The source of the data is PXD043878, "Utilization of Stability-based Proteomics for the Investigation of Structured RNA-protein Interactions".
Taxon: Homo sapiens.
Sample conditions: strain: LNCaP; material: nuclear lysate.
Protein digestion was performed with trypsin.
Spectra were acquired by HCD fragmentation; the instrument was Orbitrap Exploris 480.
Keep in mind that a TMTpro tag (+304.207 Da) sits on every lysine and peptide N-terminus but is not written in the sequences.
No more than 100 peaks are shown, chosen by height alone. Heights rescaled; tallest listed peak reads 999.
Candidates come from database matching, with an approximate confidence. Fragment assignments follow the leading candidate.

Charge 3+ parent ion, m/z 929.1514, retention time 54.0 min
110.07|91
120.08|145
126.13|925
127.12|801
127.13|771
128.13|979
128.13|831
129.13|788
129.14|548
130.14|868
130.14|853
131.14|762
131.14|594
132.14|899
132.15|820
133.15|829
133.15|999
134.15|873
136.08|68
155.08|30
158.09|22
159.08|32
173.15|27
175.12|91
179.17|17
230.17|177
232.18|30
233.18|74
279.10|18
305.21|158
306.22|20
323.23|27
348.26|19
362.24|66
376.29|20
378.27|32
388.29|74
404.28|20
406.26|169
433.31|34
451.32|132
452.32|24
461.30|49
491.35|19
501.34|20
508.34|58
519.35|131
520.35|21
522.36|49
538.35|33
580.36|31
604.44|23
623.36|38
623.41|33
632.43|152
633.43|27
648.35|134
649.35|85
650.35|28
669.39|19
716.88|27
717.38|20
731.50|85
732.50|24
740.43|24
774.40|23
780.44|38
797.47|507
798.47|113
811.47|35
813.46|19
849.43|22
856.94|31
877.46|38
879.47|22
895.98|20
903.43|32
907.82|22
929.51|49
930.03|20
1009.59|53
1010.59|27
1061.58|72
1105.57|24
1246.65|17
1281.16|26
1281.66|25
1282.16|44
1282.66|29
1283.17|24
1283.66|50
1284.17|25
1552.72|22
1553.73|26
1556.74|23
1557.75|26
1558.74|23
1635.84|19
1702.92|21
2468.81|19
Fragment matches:
mz,ion
126.13,tag reporter
127.12,tag reporter
127.13,tag reporter
128.13,tag reporter
128.13,tag reporter
129.13,tag reporter
129.14,tag reporter
130.14,tag reporter
130.14,tag reporter
131.14,tag reporter
131.14,tag reporter
132.14,tag reporter
132.15,tag reporter
133.15,tag reporter
133.15,tag reporter
134.15,tag reporter
136.08,immonium Y
305.21,cleaved tag
306.22,cleaved tag isotope
378.27,a1
406.26,b1
433.31,y1-18
451.32,y1
452.32,y1 isotope
491.35,a2
501.34,b2-18
519.35,b2
520.35,b2 isotope
580.36,y2
604.44,a3
632.43,b3
633.43,b3 isotope
731.50,b4
732.50,b4 isotope
907.82,precursor-64^3
1009.59,b6
1010.59,b6 isotope
Assignment: TLLVYDMNLREM[Oxidation]ENYEK (prob. 55%) / TLLVYDM[Oxidation]NLREMENYEK (prob. 40%)
From protein: THO complex subunit 7 (THOC7, Q6I9Y2)